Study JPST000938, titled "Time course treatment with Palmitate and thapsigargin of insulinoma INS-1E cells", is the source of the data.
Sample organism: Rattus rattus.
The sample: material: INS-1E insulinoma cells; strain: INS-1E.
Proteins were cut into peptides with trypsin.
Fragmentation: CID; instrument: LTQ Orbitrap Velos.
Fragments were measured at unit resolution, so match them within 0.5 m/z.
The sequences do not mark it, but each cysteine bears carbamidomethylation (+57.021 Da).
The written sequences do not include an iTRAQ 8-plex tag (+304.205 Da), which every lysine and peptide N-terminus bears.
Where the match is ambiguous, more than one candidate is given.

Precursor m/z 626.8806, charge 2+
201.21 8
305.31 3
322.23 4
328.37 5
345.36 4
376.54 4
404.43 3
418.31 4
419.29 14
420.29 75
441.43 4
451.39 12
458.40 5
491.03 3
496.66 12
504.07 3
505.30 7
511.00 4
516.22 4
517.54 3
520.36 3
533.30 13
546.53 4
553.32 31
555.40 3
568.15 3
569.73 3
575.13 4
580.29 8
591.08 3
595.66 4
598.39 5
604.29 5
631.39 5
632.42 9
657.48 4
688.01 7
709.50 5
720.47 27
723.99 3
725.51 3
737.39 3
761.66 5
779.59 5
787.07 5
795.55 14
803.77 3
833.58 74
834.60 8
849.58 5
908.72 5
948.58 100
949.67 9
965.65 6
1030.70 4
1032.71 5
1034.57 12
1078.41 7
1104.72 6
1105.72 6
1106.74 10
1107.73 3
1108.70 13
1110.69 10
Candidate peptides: {"DIVYIGLR": 0.99}
Modified residues: only the fixed ones
Calculated monoisotopic mass: 1251.7494 Da
Precursor mass error: -2.2 ppm
Share of listed intensity explained: 38%
Bonds covered: 6 of 7
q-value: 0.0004
Source protein: Arginase-1 (Arg1, P07824)
Position in protein: 173-180
Fragment matches: y3+ at 345.36; y4+ at 458.40; y6+ at 720.47; y7+ at 833.58; b1+ at 420.29; b2+ at 533.30; b3+ at 632.42; b4+ at 795.55; b5+ at 908.72; b6+ at 965.65; a2+ at 505.30; y7+ isotope at 834.60